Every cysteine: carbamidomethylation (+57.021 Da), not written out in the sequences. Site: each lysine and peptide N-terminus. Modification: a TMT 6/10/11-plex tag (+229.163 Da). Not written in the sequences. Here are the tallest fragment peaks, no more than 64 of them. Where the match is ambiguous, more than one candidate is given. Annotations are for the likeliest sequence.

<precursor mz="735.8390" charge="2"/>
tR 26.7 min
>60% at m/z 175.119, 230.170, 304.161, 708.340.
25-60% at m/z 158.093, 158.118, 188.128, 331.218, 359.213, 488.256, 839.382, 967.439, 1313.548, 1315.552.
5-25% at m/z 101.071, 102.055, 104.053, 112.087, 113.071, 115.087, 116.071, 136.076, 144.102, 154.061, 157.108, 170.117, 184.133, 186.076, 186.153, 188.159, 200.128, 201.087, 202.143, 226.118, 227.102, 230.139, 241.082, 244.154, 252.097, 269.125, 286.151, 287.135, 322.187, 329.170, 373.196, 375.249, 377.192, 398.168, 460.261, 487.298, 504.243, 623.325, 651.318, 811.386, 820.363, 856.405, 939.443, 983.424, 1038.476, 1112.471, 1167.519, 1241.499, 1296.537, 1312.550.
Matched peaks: 175.119 y1+ | 304.161 y2+ | 504.243 y4+ | 820.363 y7+ | 983.424 y8+ | 1112.471 y9+ | 359.213 b1+ | 488.256 b2+ | 651.318 b3+ | 708.340 b4+ | 839.382 b5+ | 967.439 b6+ | 1038.476 b7+ | 1167.519 b8+ | 157.108 y1-H2O+ | 158.093 y1-NH3+ | 286.151 y2-H2O+ | 287.135 y2-NH3+ | 331.218 a1+ | 460.261 a2+ | 623.325 a3+ | 811.386 a5+ | 939.443 a6+ | 201.087 int. AE | 101.071 imm. Q | 102.055 imm. E | 104.053 imm. M | 112.087 imm. R-NH3 | 136.076 imm. Y | 230.170 tag ion
Leading candidate: EEYGMQAEER
Assignment confidence: secure
PTMs: only the fixed ones | Molecular formula: C58[13C]4H96N15[15N]O23S | Intensity explained: 65% | Cleavages seen: 9 of 9 | Protein match: Synemin (Synm, Q70IV5) | Protein's organism: Mus musculus

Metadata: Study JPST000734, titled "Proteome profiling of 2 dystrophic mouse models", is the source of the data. Taxonomy: Mus musculus. Conditions of this sample: strain: C57BL/6 background; material: tibialis anterior muscle; health: mixed: healthy and Duchenne muscular dystrophy models; time: 16 weeks of age; multiplexed genotypes: wild type, mdx, mdx52 (3 mice each); fraction: IEF fraction 21. The digesting enzyme was trypsin. Data were collected with HCD fragmentation on Q Exactive.